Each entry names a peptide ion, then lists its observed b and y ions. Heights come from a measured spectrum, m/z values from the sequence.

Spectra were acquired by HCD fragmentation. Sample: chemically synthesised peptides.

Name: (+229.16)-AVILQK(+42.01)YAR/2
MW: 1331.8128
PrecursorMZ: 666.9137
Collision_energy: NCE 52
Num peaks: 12
175.12 51 y1
246.16 18 y2
301.21 100 b1
400.28 98 b2
409.22 6 y3
513.36 58 b3
579.32 3 y4
626.44 17 b4
707.38 2 y5
754.50 7 b5
820.47 1 y6
933.55 1 y7

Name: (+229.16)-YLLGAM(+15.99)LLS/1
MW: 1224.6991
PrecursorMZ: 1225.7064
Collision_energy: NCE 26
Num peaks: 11
393.23 15 b1
479.25 1 y4
506.32 34 b2
619.40 64 b3
676.42 25 b4
720.40 4 y7
747.46 54 b5
833.48 7 y8
894.50 45 b6
1007.58 69 b7
1120.66 100 b8

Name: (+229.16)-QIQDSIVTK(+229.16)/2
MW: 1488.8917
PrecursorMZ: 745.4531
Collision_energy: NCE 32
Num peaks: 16
358.23 100 b1
376.28 62 y1
471.31 49 b2
477.32 52 y2
576.39 46 y3
599.37 22 b3
689.48 12 y4
714.40 89 b4
776.51 86 y5
801.43 22 b5
891.53 27 y6
914.51 23 b6
1013.58 25 b7
1019.59 29 y7
1114.63 11 b8
1132.68 39 y8

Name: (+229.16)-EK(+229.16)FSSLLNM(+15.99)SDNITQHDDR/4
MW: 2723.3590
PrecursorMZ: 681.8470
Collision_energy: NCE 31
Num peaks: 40
175.12 24 y1
271.62 12 y4++
290.15 43 y2
335.65 2 y5++
358.74 2 b2++
359.21 2 b1
386.17 20 y6++
405.17 15 y3
432.27 3 b3++
442.71 8 y7++
475.79 4 b4++
499.74 20 y8++
519.31 19 b5++
542.23 34 y4
557.25 5 y9++
575.85 66 b6++
600.77 4 y10++
632.39 78 b7++
670.29 29 y5
689.41 79 b8++
731.30 2 y12++
762.93 20 b9++
771.34 100 y6
774.07 2 b16+++
806.44 8 b10++
812.41 16 b17+++
850.76 6 b18+++
863.96 32 b11++
884.42 16 y7
920.98 40 b12++
977.52 7 b13++
998.47 19 y8
1028.05 3 b14++
1037.60 2 b5
1092.07 2 b15++
1113.49 12 y9
1150.69 3 b6
1200.52 12 y10
1263.77 3 b7
1377.81 1 b8